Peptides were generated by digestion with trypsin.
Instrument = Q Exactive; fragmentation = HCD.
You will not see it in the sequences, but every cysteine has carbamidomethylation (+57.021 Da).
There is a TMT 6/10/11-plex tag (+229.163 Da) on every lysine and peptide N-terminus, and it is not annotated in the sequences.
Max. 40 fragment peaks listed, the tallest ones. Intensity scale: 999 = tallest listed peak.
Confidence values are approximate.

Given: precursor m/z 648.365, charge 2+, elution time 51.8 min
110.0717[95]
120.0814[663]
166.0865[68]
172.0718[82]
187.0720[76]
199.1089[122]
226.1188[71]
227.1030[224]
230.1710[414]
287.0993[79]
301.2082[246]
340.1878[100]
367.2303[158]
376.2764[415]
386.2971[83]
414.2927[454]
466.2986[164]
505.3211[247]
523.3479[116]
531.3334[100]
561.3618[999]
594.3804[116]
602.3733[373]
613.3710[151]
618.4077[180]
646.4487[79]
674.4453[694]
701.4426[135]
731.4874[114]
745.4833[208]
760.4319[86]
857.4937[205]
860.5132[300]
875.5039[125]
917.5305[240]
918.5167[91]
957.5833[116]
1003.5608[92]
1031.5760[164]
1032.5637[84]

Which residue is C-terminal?
Residue: phenylalanine (F).

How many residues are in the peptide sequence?
The peptide is 10 residues long.

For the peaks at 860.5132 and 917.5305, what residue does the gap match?
Subtraction gives 57.0173, which matches the residue mass of glycine (G) (57.0215).

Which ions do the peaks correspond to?
166.0865 y1+; 301.2082 b1+; 414.2927 b2+; 561.3618 b3+; 674.4453 b4+; 745.4833 b5+; 860.5132 b6+; 917.5305 b7+; 1031.5760 b8+; 386.2971 a2+; 646.4487 a4+; 172.0718 int GN; 187.0720 int AD; 287.0993 int DGN; 120.0814 imm F; 230.1710 intact tag

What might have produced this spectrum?
  AIFLADGNVF (firm, 99%)

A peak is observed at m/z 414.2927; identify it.
m/z 414.2927 represents b2+, namely the first 2 residues (AI), charge 1+.

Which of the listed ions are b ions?
b1, b2, b3, b4, b5, b6, b7 and b8.

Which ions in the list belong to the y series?
y1.

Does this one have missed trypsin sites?
No.